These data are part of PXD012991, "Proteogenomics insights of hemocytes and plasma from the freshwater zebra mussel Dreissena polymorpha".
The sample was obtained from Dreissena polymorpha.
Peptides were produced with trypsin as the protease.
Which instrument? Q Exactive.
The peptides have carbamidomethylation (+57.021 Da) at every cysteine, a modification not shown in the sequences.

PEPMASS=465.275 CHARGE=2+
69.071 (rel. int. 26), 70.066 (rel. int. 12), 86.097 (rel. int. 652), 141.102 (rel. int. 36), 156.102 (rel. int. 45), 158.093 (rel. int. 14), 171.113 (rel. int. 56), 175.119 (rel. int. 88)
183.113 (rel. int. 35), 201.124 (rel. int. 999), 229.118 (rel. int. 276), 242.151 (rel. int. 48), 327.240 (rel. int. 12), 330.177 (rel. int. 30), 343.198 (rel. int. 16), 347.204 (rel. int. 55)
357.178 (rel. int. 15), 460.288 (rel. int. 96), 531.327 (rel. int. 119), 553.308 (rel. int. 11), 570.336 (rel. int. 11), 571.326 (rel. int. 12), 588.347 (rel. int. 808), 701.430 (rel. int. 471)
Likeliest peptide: DIIGALTAR
Certainty: 99%
Could also be: none close
Modifications: none
Share of listed intensity explained: 95%
Cleavages seen: 6 of 8
Residues whose order the peaks leave open: D1-I2, T7-A8
Fragment matches: 86.097 [imm L/I], 158.093 [y1-NH3], 171.113 [internal-IG], 175.119 [y1], 201.124 [a2], 229.118 [b2], 242.151 [internal-IGA], 330.177 [y3-NH3], 343.198 [internal-GALT], 347.204 [y3], 460.288 [y4], 531.327 [y5], 570.336 [y6-H2O], 588.347 [y6], 701.430 [y7]